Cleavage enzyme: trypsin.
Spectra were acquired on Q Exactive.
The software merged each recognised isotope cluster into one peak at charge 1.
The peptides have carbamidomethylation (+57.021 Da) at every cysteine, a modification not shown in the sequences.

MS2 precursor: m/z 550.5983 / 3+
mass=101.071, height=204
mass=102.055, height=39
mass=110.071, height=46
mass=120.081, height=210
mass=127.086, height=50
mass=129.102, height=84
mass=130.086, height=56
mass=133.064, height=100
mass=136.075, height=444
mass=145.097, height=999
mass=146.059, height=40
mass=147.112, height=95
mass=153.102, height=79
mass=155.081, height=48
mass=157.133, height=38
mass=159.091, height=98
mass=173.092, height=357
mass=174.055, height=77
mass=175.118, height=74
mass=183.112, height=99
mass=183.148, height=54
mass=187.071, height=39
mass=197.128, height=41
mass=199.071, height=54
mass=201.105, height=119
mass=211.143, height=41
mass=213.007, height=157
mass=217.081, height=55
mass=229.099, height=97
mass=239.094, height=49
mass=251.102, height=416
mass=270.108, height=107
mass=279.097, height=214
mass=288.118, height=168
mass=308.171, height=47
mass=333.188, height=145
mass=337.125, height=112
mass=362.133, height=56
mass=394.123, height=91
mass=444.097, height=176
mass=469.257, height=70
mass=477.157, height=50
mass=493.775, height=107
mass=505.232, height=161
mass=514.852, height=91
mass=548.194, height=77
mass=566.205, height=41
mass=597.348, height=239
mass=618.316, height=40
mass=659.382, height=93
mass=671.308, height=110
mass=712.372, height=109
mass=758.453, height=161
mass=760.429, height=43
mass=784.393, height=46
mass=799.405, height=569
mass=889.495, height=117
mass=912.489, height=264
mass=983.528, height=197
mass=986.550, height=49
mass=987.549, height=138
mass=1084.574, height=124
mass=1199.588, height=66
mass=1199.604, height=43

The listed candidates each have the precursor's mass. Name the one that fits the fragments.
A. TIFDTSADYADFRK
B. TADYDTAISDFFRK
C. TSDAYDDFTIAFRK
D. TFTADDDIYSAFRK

TADYDTAISDFFRK, labeled B. The number of matched b and y ions is 2 for A, 11 for B, 1 for C and 1 for D.

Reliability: very strong
Explained peaks:
147.11: y1
597.35: y4
712.37: y5
799.41: y6
912.49: y7
983.53: y8
1084.57: y9
1199.60: y10
173.09: b2
288.12: b3
566.21: b5
129.10: y1-H2O
130.09: y1-NH3
155.08: b2-H2O
270.11: b3-H2O
548.19: b5-H2O
145.10: a2
187.07: internal-AD
199.07: internal-DT-H2O
217.08: internal-DT
251.10: internal-DY-CO
279.10: internal-DY
394.12: internal-DYD
120.08: F immonium
136.08: Y immonium